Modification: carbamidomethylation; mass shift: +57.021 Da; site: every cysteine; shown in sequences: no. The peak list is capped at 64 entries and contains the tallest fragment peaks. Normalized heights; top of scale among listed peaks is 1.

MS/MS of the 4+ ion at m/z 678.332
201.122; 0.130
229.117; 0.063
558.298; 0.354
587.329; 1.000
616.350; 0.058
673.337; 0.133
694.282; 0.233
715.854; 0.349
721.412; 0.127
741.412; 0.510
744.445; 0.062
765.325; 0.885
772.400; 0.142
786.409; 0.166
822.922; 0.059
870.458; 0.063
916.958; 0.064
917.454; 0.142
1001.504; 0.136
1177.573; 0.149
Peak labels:
b(8): 765.325
y(6): 741.412
y(12)^2+: 715.854
b(7): 694.282
y(13)^2+: 772.400
y(8): 1001.504
internal LS: 201.122
y(16)^2+: 916.958
y(7): 870.458
y(14)^2+: 822.922
Assignment: NAHNADAALSTTLANMLMEPGHFRK
Confidence: 90%
PTMs: none | Formula: C115H184N36O36S2 | Calculated monoisotopic mass: 2709.3115 Da | Bonds covered: 9 of 24 | Protein match: Uncharacterized protein (PP_4954, Q88D73) | Location: 584-608 | Protein's organism: Pseudomonas putida | Residues the ladder does not order: N1-A7, S10-T11, A14-L17, P20-K25

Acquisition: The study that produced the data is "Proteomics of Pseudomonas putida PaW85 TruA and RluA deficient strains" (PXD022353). The material is from Pseudomonas putida KT2440. Proteolysis was carried out with trypsin. MS used: LTQ Orbitrap XL.